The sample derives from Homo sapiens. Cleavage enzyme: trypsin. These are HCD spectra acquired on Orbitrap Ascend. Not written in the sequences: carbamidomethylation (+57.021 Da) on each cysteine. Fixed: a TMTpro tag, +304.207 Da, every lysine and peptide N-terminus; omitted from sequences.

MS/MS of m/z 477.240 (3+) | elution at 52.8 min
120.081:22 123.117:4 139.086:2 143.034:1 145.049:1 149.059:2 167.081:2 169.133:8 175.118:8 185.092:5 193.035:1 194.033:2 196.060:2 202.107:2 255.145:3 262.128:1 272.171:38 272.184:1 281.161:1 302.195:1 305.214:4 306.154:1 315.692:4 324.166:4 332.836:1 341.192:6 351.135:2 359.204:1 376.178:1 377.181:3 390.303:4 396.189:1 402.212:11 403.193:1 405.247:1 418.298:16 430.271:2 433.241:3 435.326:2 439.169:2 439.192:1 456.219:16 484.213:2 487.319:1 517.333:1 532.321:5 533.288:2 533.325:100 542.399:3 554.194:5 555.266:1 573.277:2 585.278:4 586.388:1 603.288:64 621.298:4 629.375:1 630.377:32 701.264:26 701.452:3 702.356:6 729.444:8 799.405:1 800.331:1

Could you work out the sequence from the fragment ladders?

The 3+ precursor at m/z 477.240 corresponds to a neutral mass of 1428.698 Da.

y series (read from the C-terminus; start 19.018, water plus a proton):
y1 175.118: +156.100 = R
y2 272.171: +97.053 = P
y3 439.169: +166.998 = S(+79.97)
y4 554.194: +115.025 = D
y5 701.264: +147.070 = F
y6 800.331: +99.067 = V
What remains between the final y ion and the whole peptide (MH+)? 629.37 = a gap that this step does not resolve

b fragments, read from the N-terminus, starting with one proton (1.007):
b1 418.298: +417.291 = L/I with the terminal +304.21
b2 533.325: +115.027 = D
b3 630.377: +97.052 = P
b4 729.444: +99.067 = V

The match is LDPVFDS(ph)PR (calculated mass 1428.697 Da). The mass differences alone cannot distinguish L from I.

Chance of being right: 0.99
Interpreted peaks:
175.118,y1 +R
272.171,y2 +P
439.169,y3 +S(ph)
554.194,y4 +D
701.264,y5 +F
351.135,y5^2
800.331,y6 +V
418.298,b1 +L
533.325,b2 +D
630.377,b3 +P
729.444,b4 +V
255.145,y2-NH3
341.192,y3-H3PO4
456.219,y4-H3PO4
603.288,y5-H3PO4
702.356,y6-H3PO4
799.405,y7-H3PO4
390.303,a1
701.452,a4
120.081,Imm-F
305.214,whole tag